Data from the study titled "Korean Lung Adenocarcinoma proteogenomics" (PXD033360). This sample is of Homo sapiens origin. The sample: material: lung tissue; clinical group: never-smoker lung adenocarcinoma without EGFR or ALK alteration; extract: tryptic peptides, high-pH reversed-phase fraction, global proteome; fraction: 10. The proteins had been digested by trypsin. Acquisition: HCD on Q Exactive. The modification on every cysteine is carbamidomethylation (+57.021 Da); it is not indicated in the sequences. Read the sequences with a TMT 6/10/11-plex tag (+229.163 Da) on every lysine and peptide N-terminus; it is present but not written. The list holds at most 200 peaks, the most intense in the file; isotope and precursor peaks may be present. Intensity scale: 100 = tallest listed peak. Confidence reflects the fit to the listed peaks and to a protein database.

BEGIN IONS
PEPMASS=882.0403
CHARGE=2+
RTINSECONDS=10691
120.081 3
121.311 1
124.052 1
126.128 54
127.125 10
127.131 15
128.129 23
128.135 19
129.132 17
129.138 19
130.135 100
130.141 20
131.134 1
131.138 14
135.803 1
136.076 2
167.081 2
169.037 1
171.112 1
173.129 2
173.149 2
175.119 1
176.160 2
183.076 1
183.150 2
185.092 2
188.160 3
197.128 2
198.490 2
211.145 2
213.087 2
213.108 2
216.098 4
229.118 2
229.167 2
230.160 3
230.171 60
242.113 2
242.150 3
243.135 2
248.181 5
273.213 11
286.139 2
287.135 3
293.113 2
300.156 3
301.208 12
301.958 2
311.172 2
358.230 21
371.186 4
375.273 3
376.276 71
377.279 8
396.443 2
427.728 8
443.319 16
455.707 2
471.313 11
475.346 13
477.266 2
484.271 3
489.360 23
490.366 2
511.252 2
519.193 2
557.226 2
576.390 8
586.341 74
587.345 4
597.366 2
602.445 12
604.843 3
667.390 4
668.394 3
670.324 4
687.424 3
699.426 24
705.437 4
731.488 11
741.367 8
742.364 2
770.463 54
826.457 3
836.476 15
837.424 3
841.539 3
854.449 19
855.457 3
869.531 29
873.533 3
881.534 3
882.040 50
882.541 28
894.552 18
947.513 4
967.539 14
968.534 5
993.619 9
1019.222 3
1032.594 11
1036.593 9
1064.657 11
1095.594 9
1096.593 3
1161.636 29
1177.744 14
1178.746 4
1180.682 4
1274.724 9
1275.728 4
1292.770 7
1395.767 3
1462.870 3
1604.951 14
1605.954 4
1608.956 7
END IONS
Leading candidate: AGIDLAVYELLK
Certainty: very strong, 99%
Other candidates: nothing close
Mods: only the fixed ones | Formula: C77[13C]8H141N15[15N]2O22 | Calculated monoisotopic mass: 1762.0646 Da | Error: +0.8 ppm | From protein: Mitochondrial adenyl nucleotide antiporter SLC25A24 (SLC25A24, Q6NUK1) | Residues: 358-369 | Cleavage: one end was not made by the enzyme
Fragment annotation:
126.128 reporter
127.125 reporter
127.131 reporter
128.129 reporter
128.135 reporter
129.132 reporter
129.138 reporter
130.135 reporter
130.141 reporter
131.134 reporter
131.138 reporter
136.076 Imm-Y
171.112 int GI
229.118 int ID
230.171 intact tag
243.135 int EL
273.213 a(1)
286.139 int GID
293.113 int YE
300.156 int DLA
301.208 b(1)
358.230 b(2)
376.276 y(1)
377.279 y(1) iso1
443.319 a(3)
471.313 b(3)
489.360 y(2)
490.366 y(2) iso1
586.341 b(4)
587.345 b(4) iso1
602.445 y(3)
699.426 b(5)
731.488 y(4)
770.463 b(6)
841.539 a(7)
869.531 b(7)
873.533 prec-17(2+)
882.040 prec(2+)
882.541 prec(2+) iso1
894.552 y(5)
993.619 y(6)
1032.594 b(8)
1064.657 y(7)
1161.636 b(9)
1177.744 y(8)
1178.746 y(8) iso1
1274.724 b(10)
1275.728 b(10) iso1
1292.770 y(9)
1462.870 y(11)